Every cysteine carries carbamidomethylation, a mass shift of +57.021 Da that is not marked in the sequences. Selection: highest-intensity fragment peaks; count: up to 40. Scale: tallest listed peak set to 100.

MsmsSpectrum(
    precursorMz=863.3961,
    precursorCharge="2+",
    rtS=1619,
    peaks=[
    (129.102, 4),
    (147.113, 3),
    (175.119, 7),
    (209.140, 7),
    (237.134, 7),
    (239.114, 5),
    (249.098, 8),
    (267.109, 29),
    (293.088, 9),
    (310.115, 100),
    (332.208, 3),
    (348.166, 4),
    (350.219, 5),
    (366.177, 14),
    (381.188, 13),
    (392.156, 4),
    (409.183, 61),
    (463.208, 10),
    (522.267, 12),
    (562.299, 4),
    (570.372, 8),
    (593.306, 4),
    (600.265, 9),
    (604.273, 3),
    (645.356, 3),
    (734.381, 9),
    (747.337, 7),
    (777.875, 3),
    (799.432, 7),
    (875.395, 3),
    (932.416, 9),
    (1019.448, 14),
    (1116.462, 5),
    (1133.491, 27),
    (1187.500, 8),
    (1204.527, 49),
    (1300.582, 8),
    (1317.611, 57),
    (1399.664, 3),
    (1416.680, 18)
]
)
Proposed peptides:
1. (carb)-EHVIANSGQFHCQR (99%)
PTMs: carbamylation on the N-terminus
Formula: C71H108N26O23S
Calculated mass: 1724.7801 Da
Error: -1.4 ppm
Intensity explained: 79%
Bonds covered: 11 of 13
Precursor neutral mass: 1724.778 Da
Residues the ladder does not order: E1-H2, C12-Q13
Peaks accounted for: 175.119 is y1; 463.208 is y3; 600.265 is y4; 747.337 is y5; 875.395 is y6; 932.416 is y7; 1019.448 is y8; 1133.491 is y9; 1204.527 is y10; 1317.611 is y11; 1416.680 is y12; 310.115 is b2; 409.183 is b3; 522.267 is b4; 593.306 is b5; 1116.462 is y9-NH3; 1187.500 is y10-NH3; 1300.582 is y11-NH3; 1399.664 is y12-NH3; 381.188 is a3; 209.140 is int(HV-CO); 237.134 is int(HV); 350.219 is int(HVI)

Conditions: Source organism: Homo sapiens. Sample details: clinical group: histologically normal; time: adult; material: CD4+ T cells; extract: basic reversed-phase peptide fractionation; method: basic reversed-phase fractionation, LTQ Orbitrap Elite; fraction: 15. The protein sample was treated with trypsin for digestion. Fragmented by HCD.